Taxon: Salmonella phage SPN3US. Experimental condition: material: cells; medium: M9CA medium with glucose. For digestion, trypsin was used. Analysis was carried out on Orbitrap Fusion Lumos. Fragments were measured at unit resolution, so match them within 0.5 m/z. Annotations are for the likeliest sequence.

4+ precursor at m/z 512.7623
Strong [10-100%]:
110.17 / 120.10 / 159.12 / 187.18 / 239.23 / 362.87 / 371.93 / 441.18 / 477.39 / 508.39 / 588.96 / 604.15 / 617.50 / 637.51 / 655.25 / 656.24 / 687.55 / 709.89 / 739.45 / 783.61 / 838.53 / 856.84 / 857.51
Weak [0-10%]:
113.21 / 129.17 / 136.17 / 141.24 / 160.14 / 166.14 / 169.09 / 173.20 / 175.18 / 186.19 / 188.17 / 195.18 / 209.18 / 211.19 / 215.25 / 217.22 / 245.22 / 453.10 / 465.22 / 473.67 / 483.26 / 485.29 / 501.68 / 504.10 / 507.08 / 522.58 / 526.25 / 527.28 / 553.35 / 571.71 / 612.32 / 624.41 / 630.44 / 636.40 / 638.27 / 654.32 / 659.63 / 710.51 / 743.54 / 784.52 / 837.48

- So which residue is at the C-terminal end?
  Arginine, symbol R.

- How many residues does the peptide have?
  Its length is 15 residues.

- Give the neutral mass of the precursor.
  The calculation (m/z − 1.00728) × 4 returns 2047.020 Da.

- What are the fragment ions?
  110.17 Imm-H, 120.10 Imm-F, 136.17 Imm-Y, 175.18 y1, 211.19 a2, 239.23 b2, 465.22 b4-H2O, 483.26 b4, 485.29 y3, 508.39 parent-H2O++++, 588.96 y8++, 604.15 y13+++, 612.32 b5-H2O, 617.50 y9++, 630.44 b5, 709.89 y10++, 783.61 y11++, 856.84 y12++, 857.51 y6

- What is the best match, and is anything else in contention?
  HTPFFK(cam)GYRPQFYFR (90%)

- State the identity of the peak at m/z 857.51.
  It is y6 at m/z 857.51: the last 6 residues (PQFYFR), charge 1+.

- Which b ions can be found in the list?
  b2, b4 and b5.